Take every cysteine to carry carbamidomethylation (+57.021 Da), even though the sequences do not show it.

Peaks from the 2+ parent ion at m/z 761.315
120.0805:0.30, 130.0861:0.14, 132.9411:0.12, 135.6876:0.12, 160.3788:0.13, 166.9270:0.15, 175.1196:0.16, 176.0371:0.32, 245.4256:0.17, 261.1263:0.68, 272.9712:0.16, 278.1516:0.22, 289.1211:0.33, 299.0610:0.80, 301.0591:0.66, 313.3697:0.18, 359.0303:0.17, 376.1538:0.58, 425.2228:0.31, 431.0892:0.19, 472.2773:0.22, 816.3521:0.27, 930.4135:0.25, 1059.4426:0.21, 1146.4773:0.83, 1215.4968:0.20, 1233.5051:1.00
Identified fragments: y2 278.1516; y3 425.2228; y6 816.3521; y7 930.4135; y8 1059.4426; y9 1146.4773; y10 1233.5051; b1 176.0371; b2 289.1211; b3 376.1538; y1-17 130.0861; y10-18 1215.4968; a2 261.1263; imm. F 120.0805
Shortlist:
  (+27.99)-M(+15.99)ISSENFDEFMK (prob. 90%)
Molecular formula: C65H96N14O24S2 | Calculated mass: 1520.6163 Da | Explained intensity: 64% | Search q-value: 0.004 | Source protein: Fatty acid-binding protein, muscle (LOC113493519, A0A7E5VGA5) | Location: 10-21 | Precursor neutral mass: 1520.615 Da

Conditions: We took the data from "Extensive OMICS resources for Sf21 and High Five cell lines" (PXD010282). Species in the dataset: Spodoptera frugiperda and Trichoplusia ni. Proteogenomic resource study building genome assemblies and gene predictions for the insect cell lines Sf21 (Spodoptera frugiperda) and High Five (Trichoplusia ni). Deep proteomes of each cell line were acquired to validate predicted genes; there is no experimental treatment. Peptides were generated by digestion with trypsin. Fragment m/z values are singly charged equivalents where a charge could be assigned, and as recorded otherwise.